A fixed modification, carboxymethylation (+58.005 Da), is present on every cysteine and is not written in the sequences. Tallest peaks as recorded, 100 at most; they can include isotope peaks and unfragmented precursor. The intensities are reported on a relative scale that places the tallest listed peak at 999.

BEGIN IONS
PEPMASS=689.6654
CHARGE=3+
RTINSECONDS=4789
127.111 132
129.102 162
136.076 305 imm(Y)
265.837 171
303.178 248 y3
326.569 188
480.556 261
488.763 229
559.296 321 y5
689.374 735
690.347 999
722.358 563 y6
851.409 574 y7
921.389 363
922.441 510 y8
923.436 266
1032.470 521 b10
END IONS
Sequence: IGELKSGDACIAEYQQAGR - good
Formula: C86H139N25O32S
Explained intensity: 46%
Bond coverage: 6 of 18
From protein: Bifunctional ligase/repressor BirA (birA, P06709)
Protein positions: 98-116
Taxon: Escherichia coli
Precursor neutral mass: 2065.974 Da

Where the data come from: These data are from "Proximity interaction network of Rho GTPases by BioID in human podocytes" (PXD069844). Species: Homo sapiens. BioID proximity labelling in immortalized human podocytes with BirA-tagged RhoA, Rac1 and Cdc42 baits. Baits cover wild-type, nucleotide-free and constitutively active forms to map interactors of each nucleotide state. Conditions of this sample: material: immortalized podocytes, streptavidin pulldown. Protein digestion was performed with trypsin. MS instrument: Orbitrap Fusion.